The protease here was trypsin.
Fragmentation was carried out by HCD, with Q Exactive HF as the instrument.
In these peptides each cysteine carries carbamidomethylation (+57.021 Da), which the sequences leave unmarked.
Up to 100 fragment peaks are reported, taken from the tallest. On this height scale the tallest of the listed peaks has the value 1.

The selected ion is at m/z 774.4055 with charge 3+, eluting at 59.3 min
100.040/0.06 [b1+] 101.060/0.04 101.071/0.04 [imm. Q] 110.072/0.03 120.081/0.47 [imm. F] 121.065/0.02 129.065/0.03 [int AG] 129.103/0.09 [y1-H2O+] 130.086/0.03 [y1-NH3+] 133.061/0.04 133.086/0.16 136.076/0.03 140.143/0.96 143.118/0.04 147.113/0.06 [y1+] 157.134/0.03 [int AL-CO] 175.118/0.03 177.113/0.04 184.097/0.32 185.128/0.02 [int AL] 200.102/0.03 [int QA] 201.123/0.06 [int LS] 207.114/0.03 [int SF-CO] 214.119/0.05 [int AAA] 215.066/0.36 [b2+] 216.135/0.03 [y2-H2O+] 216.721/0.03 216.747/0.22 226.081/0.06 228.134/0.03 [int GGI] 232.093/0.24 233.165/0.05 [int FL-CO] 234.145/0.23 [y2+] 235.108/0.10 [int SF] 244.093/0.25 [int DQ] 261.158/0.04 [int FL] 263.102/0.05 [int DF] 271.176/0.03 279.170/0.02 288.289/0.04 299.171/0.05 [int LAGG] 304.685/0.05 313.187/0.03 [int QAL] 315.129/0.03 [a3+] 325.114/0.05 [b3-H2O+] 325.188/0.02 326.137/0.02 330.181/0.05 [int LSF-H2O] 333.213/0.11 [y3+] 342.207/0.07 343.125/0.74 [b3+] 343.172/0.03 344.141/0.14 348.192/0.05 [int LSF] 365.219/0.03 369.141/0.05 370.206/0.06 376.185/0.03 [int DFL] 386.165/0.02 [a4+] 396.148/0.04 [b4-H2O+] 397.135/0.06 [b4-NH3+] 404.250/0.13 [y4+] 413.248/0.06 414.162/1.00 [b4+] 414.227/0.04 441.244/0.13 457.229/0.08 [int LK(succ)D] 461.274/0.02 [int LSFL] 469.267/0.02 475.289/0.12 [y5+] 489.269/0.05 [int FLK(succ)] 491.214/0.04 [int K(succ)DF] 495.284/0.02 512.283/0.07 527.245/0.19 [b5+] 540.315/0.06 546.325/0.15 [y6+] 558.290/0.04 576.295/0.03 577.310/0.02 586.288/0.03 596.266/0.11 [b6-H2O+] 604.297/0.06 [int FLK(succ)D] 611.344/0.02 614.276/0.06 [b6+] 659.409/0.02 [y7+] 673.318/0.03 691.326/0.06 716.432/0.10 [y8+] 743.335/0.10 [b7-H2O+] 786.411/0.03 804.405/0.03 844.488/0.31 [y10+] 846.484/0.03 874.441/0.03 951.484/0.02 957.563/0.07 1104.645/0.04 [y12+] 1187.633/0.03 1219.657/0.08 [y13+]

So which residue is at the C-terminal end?
Lysine (K).

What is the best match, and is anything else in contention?
(ac)-GDQALSFLK(succ)DFLAGGIAAAVSK
Estimated confidence: very high, 99%